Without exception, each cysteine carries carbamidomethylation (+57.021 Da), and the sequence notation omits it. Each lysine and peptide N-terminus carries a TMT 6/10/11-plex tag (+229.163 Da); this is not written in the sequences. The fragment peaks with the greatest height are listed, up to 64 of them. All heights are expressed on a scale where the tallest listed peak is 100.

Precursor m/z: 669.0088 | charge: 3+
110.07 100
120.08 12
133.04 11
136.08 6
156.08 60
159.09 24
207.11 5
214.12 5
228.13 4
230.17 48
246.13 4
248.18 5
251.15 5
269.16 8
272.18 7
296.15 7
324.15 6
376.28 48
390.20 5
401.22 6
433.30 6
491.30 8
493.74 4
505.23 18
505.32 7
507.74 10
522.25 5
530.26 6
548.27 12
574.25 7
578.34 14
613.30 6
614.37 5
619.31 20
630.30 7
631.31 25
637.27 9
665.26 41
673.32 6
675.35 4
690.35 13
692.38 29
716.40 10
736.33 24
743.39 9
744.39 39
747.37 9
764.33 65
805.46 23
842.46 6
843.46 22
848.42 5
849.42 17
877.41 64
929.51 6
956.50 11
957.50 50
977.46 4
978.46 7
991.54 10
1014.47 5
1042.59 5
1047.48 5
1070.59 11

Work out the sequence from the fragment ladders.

The neutral mass of the precursor (m/z 669.0088, 3+) is 2004.005 Da.

y ladder as read from the C-terminus, with water plus a proton (19.018) as the base:
y1 376.28: +357.26 = K(+229.16)
y2 491.30: +115.02 = tentatively D
y3 578.34: +87.04 = S
y4 692.38: +114.04 = N
y5 805.46: +113.08 = L/I
y6 991.54: +186.08 = W
From the end of the y ladder to the whole peptide (MH+): 1013.47 = a stretch that the mass alone does not identify

b ladder, starting at 1.007 for a proton, read from the N-terminus:
b1 390.20: +389.19 = C(+57.02) with the terminal +229.16
b2 505.23: +115.03 = D
b3 665.26: +160.03 = C(+57.02)
b4 764.33: +99.07 = V
b5 877.41: +113.08 = L/I
b6 1014.47: +137.06 = H

So far the sequence reads CDCVLHWLNS<gap 115.02>K, with masses in place of the unread parts. L stands for leucine or isoleucine, which have the same mass.

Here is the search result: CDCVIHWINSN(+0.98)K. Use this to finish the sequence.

115.02 Da is N(+0.98), whose residues add up to 115.027.
Peptide mass: 2003.996 Da (calculated).

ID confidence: 0.99
Annotated peaks:
110.07 immonium H
133.04 immonium C(cam)
159.09 immonium W
228.13 internal IN
230.17 cleaved tag
251.15 internal IH
296.15 internal HW-28
324.15 internal HW
376.28 y1
390.20 b1
491.30 y2
505.23 b2
507.74 b6^2+
578.34 y3
637.27 a3
665.26 b3
675.35 y4-17
692.38 y4
736.33 a4
764.33 b4
805.46 y5
849.42 a5
877.41 b5
991.54 y6
1014.47 b6